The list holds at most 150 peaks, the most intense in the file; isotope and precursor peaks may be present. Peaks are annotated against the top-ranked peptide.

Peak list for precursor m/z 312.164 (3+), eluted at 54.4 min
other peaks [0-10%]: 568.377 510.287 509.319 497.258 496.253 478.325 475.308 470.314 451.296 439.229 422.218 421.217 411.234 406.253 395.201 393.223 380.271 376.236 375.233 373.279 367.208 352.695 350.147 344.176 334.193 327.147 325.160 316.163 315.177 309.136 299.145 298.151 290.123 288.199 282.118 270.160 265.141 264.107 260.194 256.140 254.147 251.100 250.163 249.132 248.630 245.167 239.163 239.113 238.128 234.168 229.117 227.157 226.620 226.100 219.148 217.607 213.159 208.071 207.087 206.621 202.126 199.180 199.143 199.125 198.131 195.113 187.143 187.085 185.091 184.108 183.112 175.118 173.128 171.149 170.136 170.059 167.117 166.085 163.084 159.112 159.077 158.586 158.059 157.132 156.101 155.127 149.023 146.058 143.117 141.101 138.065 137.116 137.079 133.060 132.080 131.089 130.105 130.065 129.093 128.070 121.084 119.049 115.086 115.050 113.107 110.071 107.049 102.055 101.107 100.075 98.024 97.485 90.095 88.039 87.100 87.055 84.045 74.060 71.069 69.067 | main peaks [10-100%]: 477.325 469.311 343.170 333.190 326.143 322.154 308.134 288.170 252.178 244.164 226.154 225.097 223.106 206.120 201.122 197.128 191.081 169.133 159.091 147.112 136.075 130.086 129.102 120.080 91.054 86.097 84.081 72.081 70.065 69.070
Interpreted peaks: 147.112 = y1, 74.060 = y1^2+, 333.190 = y2, 496.253 = y3, 248.630 = y3^2+, 225.097 = b2, 326.143 = b3, 439.229 = b4, 129.102 = y1-H2O, 130.086 = y1-NH3, 315.177 = y2-H2O, 316.163 = y2-NH3, 158.586 = y2-NH3^2+, 207.087 = b2-H2O, 308.134 = b3-H2O, 421.217 = b4-H2O, 298.151 = a3, 411.234 = a4, 84.081 = imm(K-NH3), 86.097 = imm(L/I), 101.107 = imm(K), 110.071 = imm(H), 136.075 = imm(Y), 159.091 = imm(W), 87.100 = imm(L/I) 13C, 130.105 = y1-H2O 13C, 131.089 = y1-NH3 13C, 137.079 = imm(Y) 13C, 226.100 = b2 13C, 249.132 = y3^2+ 13C, 309.136 = b3-H2O 13C, 327.147 = b3 13C, 334.193 = y2 13C, 422.218 = b4-H2O 13C, 497.258 = y3 13C
Call: SHTIYWK (99%)
PTMs: none
Formula: C45H63N11O11
Share of listed intensity explained: 38%
Cleavages seen: 5 of 6
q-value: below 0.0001
Organism: Saccharomyces cerevisiae

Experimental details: Species: Saccharomyces cerevisiae. Sample conditions: material: whole cell lysate, affinity pulldown eluate; medium: YPD; time: mid-exponential phase. Protein digestion was performed with trypsin. The mass spectrometer was Q Exactive.